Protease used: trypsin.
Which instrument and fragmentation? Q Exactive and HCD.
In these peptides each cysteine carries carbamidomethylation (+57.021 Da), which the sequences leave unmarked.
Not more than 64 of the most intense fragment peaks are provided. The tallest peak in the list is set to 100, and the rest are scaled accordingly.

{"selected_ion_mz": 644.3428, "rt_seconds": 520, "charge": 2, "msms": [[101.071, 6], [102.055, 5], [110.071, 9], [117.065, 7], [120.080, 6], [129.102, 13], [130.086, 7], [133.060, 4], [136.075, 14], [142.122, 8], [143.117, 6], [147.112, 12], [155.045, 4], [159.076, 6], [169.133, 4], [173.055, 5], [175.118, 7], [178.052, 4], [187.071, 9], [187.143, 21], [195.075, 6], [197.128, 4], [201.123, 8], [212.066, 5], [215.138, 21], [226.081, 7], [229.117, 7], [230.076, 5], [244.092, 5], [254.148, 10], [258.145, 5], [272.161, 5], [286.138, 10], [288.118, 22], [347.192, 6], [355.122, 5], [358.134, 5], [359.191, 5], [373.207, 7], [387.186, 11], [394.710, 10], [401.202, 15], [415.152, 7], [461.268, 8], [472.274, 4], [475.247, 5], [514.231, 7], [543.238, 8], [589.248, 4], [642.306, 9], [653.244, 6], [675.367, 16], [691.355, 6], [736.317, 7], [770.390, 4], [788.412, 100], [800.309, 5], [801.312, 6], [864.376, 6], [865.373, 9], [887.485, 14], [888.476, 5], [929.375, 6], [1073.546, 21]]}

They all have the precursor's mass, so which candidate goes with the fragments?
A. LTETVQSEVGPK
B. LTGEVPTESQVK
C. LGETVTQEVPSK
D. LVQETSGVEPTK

Candidate B, LTGEVPTESQVK. Matched b and y ions stand at 3 for A, 10 for B, 5 for C and 2 for D.

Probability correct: 0.99
Matched peaks: y1 at 147.112, y4 at 461.268, y6 at 691.355, y7 at 788.412, y7(2+) at 394.710, y8 at 887.485, y10 at 1073.546, b2 at 215.138, b3 at 272.161, b4 at 401.202, y1-H2O at 129.102, y1-NH3 at 130.086, b2-H2O at 197.128, b3-H2O at 254.148, a2 at 187.143, a4 at 373.207, internal TG at 159.076, internal GE at 187.071, internal EV-CO at 201.123, internal EV at 229.117, internal GEV at 286.138, internal TGE at 288.118, internal TGEV at 387.186, internal PTESQ at 543.238, internal PTESQV at 642.306, imm. Q at 101.071, imm. E at 102.055